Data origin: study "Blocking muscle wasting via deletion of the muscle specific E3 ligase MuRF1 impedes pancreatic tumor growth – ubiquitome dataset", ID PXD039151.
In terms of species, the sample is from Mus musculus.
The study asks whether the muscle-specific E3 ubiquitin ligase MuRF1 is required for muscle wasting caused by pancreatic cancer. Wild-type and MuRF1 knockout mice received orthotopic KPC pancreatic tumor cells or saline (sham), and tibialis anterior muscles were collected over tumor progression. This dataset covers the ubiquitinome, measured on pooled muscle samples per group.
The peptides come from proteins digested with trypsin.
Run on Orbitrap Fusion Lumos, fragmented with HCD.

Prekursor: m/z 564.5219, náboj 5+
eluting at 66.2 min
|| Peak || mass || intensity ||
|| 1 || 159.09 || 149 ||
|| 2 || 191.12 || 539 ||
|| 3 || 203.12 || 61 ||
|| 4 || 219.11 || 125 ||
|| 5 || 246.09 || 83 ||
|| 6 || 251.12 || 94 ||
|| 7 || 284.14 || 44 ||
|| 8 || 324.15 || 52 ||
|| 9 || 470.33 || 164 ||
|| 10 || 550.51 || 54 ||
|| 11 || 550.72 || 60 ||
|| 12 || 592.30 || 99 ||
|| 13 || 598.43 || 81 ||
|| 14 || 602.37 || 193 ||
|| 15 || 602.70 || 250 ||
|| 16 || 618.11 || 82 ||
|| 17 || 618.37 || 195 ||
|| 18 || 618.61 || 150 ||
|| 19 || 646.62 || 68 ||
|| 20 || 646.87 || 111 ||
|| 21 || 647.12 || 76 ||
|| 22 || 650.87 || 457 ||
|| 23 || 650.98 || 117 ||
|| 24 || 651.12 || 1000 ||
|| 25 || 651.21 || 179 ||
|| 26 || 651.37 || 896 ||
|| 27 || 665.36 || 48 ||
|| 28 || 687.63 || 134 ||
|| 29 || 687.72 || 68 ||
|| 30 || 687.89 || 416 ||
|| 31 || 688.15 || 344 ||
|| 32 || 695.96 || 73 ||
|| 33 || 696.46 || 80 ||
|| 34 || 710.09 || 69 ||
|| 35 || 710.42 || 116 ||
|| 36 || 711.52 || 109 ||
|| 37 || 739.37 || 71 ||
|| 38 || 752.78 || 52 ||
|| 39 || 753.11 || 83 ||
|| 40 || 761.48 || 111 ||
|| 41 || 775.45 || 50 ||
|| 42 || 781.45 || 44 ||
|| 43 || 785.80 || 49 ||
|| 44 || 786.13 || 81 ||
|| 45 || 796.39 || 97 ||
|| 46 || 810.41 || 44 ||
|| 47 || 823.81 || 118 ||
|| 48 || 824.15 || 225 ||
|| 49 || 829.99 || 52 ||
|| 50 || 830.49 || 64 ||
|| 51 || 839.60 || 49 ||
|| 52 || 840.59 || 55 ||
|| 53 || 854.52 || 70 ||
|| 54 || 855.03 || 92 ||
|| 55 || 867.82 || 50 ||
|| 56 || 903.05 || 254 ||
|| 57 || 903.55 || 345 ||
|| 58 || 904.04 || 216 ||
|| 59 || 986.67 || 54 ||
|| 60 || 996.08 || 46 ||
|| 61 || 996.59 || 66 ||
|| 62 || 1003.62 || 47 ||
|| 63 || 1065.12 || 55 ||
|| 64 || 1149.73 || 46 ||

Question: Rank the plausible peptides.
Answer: AFMNVKHWPWMKLYFKIKPLLK
Confidence: 0.99

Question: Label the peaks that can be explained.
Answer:
159.09 → Imm-W
191.12 → a2
219.11 → b2
470.33 → y4
598.43 → y5
602.37 → y14^3+
602.70 → y14^3+ 13C
695.96 → y11^2+
696.46 → y11^2+ 13C
710.09 → y16^3+
710.42 → y16^3+ 13C
711.52 → y6
752.78 → y17^3+
753.11 → y17^3+ 13C
761.48 → y12^2+
785.80 → y18^3+
786.13 → y18^3+ 13C
810.41 → b7-H2O
823.81 → y19^3+
824.15 → y19^3+ 13C
839.60 → y7
854.52 → y13^2+
855.03 → y13^2+ 13C
903.05 → y14^2+
903.55 → y14^2+ 13C
986.67 → y8
996.08 → y15^2+
996.59 → y15^2+ 13C
1149.73 → y9

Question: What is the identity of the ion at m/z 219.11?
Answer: Peak at m/z 219.11, assigned b2: the first 2 residues (AF), charge 1+.

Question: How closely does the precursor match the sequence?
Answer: Error -0.4 ppm vs. calculated m/z 564.5221.

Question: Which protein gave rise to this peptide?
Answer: Myosin-4 (Myh4, Q5SX39), residues 824 to 845 (not unique: other genes encoding it, 1).

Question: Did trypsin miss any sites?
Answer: 3 missed, following K6, K12 and K16.